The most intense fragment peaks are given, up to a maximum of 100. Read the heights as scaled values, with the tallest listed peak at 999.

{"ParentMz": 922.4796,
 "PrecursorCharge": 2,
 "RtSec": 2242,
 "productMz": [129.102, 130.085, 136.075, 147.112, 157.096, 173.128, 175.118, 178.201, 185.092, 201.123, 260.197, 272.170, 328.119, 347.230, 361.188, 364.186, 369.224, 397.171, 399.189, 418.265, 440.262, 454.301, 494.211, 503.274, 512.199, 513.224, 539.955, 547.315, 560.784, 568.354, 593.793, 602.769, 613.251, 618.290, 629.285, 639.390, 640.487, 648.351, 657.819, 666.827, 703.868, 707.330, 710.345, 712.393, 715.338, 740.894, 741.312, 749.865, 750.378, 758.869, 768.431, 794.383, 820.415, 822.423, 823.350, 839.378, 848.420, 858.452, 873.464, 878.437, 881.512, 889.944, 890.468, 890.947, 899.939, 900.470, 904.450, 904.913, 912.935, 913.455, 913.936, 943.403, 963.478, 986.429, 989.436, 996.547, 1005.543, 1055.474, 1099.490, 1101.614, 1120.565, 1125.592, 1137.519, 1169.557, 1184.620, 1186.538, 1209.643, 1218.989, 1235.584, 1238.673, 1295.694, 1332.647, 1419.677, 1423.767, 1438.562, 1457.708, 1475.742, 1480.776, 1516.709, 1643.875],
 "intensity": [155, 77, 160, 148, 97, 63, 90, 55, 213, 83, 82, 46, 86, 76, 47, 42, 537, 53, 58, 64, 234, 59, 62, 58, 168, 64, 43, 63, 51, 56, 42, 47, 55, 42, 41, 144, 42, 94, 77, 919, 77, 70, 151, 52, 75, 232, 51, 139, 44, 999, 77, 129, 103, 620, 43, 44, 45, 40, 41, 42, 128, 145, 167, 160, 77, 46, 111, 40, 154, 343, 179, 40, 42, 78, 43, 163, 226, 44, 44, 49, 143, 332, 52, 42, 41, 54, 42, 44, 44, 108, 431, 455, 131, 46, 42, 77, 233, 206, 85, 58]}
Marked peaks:
mz,ion
175.118,y1 +R
272.170,y2 +P
369.224,y3 +P
440.262,y4 +A
568.354,y5 +K
639.390,y6 +A
768.431,y7 +E
881.512,y8 +L
996.547,y9 +D
1125.592,y10 +E
1238.673,y11 +L
1295.694,y12 +G
648.351,y12++
1423.767,y13 +Q
712.393,y13++
1480.776,y14 +G
740.894,y14++
822.423,y15++ +Y
201.123,b2 +SL
364.186,b3 +Y
848.420,b8
1475.742,b14
703.868,y13-NH3++
1457.708,b14-H2O
173.128,a2
820.415,a8
136.075,imm(Y)
Sequence: SLYGQGLEDLEAKAPPR [99%]
Mods: none
Molecular formula: C81H130N22O27
Calculated monoisotopic mass: 1842.9476 Da
Precursor error: -1.6 ppm
Observed mass: 1842.945 Da
Stretches of unproven order: S1-L2

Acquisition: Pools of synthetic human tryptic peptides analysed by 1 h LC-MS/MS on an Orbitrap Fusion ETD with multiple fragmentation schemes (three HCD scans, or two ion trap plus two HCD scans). Recorded for this sample: run type: standard. Ions fragmented via HCD. These are synthetic peptides, not a digest.